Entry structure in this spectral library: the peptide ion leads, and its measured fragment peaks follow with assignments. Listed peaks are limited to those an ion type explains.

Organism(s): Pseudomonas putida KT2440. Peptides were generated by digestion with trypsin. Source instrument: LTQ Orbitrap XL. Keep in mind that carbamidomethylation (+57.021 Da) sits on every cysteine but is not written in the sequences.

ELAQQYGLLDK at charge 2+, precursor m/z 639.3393
101.071 10 Q immonium
129.102 46 y1-H2O
136.075 10 Y immonium
147.113 18 y1
171.114 16 internal GL
200.103 25 internal AQ
215.139 100 a2
243.134 26 b2
262.140 27 y2
375.224 24 y3
545.331 29 y5
630.331 9 precursor-H2O^2
708.390 41 y6
819.431 15 y7-NH3
836.447 28 y7
947.481 17 y8-NH3
964.513 9 y8
1035.541 44 y9
Probability: 99%

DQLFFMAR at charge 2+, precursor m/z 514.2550
84.045 2 Q-NH3 immonium
86.097 31 L/I immonium
88.040 16 a1
120.081 13 F immonium
175.118 16 y1
216.098 4 a2
226.082 10 b2-H2O
227.065 21 b2-NH3
244.092 100 b2
246.155 2 y2
357.174 11 b3
377.195 11 y3
524.263 41 y4
671.331 68 y5
784.415 51 y6
Probability: 99%